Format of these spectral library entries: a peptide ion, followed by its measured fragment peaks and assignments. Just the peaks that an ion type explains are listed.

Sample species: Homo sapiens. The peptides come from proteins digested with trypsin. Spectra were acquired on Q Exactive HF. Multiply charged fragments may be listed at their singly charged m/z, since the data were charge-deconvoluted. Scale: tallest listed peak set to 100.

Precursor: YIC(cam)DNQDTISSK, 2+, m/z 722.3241
> mz:129.102; int:3; label:y1-H2O
> mz:130.086; int:2; label:y1-NH3
> mz:133.043; int:20; label:immonium C(cam)
> mz:136.076; int:59; label:immonium Y
> mz:147.113; int:6; label:y1
> mz:234.145; int:11; label:y2
> mz:244.093; int:13; label:int. QD
> mz:249.160; int:98; label:a2
> mz:276.065; int:8; label:int. C(cam)D
> mz:277.155; int:19; label:b2
> mz:321.177; int:29; label:y3
> mz:390.108; int:4; label:int. C(cam)DN
> mz:434.261; int:8; label:y4
> mz:437.185; int:6; label:b3
> mz:518.167; int:4; label:int. C(cam)DNQ
> mz:535.309; int:15; label:y5
> mz:575.246; int:4; label:y10-H2O^2
> mz:650.336; int:15; label:y6
> mz:761.366; int:3; label:y7-NH3
> mz:778.394; int:7; label:y7
> mz:875.412; int:2; label:y8-NH3
> mz:892.437; int:22; label:y8
> mz:1007.465; int:32; label:y9
> mz:1149.486; int:5; label:y10-H2O
> mz:1150.469; int:17; label:y10-NH3
> mz:1167.495; int:100; label:y10
> mz:1280.576; int:5; label:y11
Confidence: 0.99

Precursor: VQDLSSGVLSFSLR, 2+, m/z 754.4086
> mz:101.071; int:4; label:immonium Q
> mz:120.081; int:15; label:immonium F
> mz:175.119; int:6; label:y1
> mz:211.108; int:14; label:b2-NH3
> mz:228.134; int:46; label:b2
> mz:235.106; int:3; label:int. SF
> mz:244.093; int:21; label:int. QD
> mz:316.151; int:4; label:int. DLS
> mz:343.161; int:46; label:b3
> mz:357.177; int:8; label:int. QDL
> mz:456.246; int:10; label:b4
> mz:522.303; int:7; label:y4
> mz:609.336; int:29; label:y5
> mz:695.871; int:4; label:y13-H2O^2
> mz:722.421; int:18; label:y6
> mz:878.511; int:37; label:y8
> mz:965.542; int:48; label:y9
> mz:1052.574; int:87; label:y10
> mz:1165.658; int:15; label:y11
> mz:1280.686; int:100; label:y12
Confidence: 0.99

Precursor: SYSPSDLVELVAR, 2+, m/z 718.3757
> mz:136.076; int:18; label:immonium Y
> mz:175.119; int:17; label:y1
> mz:223.108; int:45; label:a2
> mz:246.156; int:9; label:y2
> mz:251.103; int:34; label:b2
> mz:338.135; int:11; label:b3
> mz:413.202; int:6; label:int. PSDL
> mz:458.309; int:10; label:y4
> mz:584.322; int:15; label:y11-H2O^2
> mz:587.351; int:34; label:y5
> mz:593.327; int:10; label:y11^2
> mz:686.420; int:26; label:y6
> mz:914.531; int:18; label:y8
> mz:1001.562; int:19; label:y9
> mz:1098.615; int:100; label:y10
> mz:1185.645; int:13; label:y11
Confidence: 0.99

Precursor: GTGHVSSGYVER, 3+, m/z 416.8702
> mz:110.072; int:8; label:immonium H
> mz:131.082; int:11; label:a2
> mz:136.076; int:84; label:immonium Y
> mz:145.061; int:2; label:int. SG
> mz:158.093; int:3; label:y1-NH3
> mz:159.077; int:7; label:b2
> mz:167.093; int:5; label:int. GH-CO
> mz:175.119; int:34; label:y1
> mz:193.097; int:11; label:int. GY-CO
> mz:195.088; int:20; label:int. GH
> mz:202.119; int:8; label:y3^2
> mz:221.092; int:3; label:int. GY
> mz:229.119; int:3; label:int. VE
> mz:237.135; int:2; label:int. HV
> mz:286.151; int:4; label:y2-H2O
> mz:287.135; int:6; label:y2-NH3
> mz:294.156; int:9; label:int. GHV
> mz:296.135; int:3; label:int. TGH
> mz:304.162; int:51; label:y2
> mz:325.162; int:3; label:a4
> mz:335.146; int:3; label:b4-H2O
> mz:353.157; int:6; label:b4
> mz:403.230; int:100; label:y3
> mz:424.231; int:4; label:a5
> mz:452.225; int:8; label:b5
> mz:521.247; int:6; label:b6-H2O
> mz:539.258; int:4; label:b6
> mz:566.294; int:31; label:y4
> mz:608.279; int:6; label:b7-H2O
> mz:623.315; int:26; label:y5
> mz:626.290; int:5; label:b7
> mz:655.317; int:4; label:a8
> mz:665.301; int:16; label:b8-H2O
> mz:683.312; int:22; label:b8
> mz:710.347; int:13; label:y6
> mz:779.370; int:2; label:y7-H2O
> mz:797.380; int:17; label:y7
> mz:818.379; int:11; label:a9
> mz:828.363; int:3; label:b9-H2O
> mz:846.375; int:11; label:b9
> mz:896.448; int:13; label:y8
> mz:1090.529; int:5; label:y10
Confidence: 0.99

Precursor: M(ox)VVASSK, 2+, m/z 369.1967
> mz:129.102; int:55; label:y1-H2O
> mz:130.086; int:19; label:y1-NH3
> mz:143.118; int:3; label:int. VA-CO
> mz:147.113; int:32; label:y1
> mz:171.113; int:5; label:int. VA
> mz:183.113; int:4; label:b2-CH4SO
> mz:216.134; int:10; label:y2-H2O
> mz:219.116; int:95; label:a2
> mz:234.145; int:25; label:y2
> mz:246.145; int:7; label:y5^2
> mz:247.111; int:19; label:b2
> mz:258.145; int:6; label:int. VAS
> mz:282.181; int:8; label:b3-CH4SO
> mz:303.166; int:5; label:y3-H2O
> mz:321.177; int:30; label:y3
> mz:346.180; int:13; label:b3
> mz:360.687; int:4; label:precursor-NH3^2
> mz:374.203; int:7; label:y4-H2O
> mz:392.214; int:60; label:y4
> mz:473.271; int:3; label:y5-H2O
> mz:491.282; int:100; label:y5
> mz:590.350; int:20; label:y6
Confidence: 0.99